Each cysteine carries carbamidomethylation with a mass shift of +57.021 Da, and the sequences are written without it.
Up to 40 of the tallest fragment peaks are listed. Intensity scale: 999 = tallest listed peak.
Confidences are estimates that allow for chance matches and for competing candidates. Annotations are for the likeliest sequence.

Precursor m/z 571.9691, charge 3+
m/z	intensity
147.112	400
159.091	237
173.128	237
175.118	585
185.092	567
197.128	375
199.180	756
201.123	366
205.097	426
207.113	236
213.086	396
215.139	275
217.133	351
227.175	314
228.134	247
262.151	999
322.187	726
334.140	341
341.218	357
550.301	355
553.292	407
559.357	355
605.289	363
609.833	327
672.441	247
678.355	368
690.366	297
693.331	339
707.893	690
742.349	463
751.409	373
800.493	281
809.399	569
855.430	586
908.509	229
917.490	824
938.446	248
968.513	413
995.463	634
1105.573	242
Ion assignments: y1 (175.12); a2 (185.09); b2 (213.09); y2 (262.15); y9^2 (553.29); y5 (605.29); y10^2 (609.83); y12^2 (707.89); y6 (742.35); y13^2 (751.41); y7 (855.43); y8 (968.51); y9 (1105.57)
Best match: DPSPVLHILHEVN(deam)SR
Assignment confidence: 98%
Modified residues: deamidation on N13
Elemental formula: C75H120N22O24
Calculated mass: 1712.8846 Da
Precursor mass error: +0.5 ppm
Matched intensity: 38%
Bond coverage: 10 of 14
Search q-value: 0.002
Stretches of unproven order: D1-P2, P4-V5, E11-N13

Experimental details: Enzyme: trypsin. Instrument: Orbitrap Fusion Lumos.